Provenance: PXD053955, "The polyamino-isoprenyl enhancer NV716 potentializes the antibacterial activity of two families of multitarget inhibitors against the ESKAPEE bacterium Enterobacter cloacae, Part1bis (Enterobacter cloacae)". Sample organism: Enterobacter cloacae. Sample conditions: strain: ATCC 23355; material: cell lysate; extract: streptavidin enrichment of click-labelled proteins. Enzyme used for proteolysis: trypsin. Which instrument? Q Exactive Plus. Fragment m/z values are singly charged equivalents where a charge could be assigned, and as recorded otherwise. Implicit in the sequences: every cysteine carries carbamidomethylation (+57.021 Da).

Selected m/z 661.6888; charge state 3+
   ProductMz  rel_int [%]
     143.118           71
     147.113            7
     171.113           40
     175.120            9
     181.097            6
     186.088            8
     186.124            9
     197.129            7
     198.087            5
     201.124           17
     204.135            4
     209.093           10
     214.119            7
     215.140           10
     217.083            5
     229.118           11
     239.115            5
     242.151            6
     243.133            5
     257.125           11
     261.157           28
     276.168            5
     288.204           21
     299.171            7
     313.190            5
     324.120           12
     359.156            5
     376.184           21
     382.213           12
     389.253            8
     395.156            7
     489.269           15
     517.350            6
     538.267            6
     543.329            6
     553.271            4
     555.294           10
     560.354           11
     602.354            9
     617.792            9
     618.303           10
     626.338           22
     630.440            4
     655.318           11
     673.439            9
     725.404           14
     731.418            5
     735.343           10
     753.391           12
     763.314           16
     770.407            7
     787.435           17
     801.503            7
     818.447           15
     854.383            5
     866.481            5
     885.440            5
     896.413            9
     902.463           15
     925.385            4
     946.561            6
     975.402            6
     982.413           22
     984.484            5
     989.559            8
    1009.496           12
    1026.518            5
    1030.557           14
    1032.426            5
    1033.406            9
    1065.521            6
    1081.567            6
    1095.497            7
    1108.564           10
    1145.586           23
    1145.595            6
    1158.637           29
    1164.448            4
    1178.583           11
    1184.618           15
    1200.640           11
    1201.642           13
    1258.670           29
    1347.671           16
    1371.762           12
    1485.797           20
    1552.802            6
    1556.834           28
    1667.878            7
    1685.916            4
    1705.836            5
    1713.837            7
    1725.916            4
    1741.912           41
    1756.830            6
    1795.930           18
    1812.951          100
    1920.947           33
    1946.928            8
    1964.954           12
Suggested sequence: AVAGQANLLDKDGQIIDGGK [99%]
Modifications: none | Monoisotopic mass: 1982.0433 Da | Mass error: +0.7 ppm | Matched intensity: 50% | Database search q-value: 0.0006 | Neutral mass: 1982.045 Da | Order taken from the database: A1-V2, G13-Q14
Labelled peaks: a2 143.118, y1 147.113, b2 171.113, GQ internal 186.088, y2-H2O 186.124, LD-CO internal 201.124, y2 204.135, LD internal 229.118, b3 242.151, AGQ internal 257.125, y3 261.157, b4 299.171, y4-NH3 359.156, y4 376.184, y5 489.269, y6 602.354, b8 725.404, y8-NH3 770.407, y8 787.435, y9-NH3 885.440, y9 902.463, y10 1030.557, y11 1145.586, y12 1258.670, y13 1371.762, y14 1485.797, y15 1556.834, y16-NH3 1667.878, y17 1741.912, y18-NH3 1795.930, y18 1812.951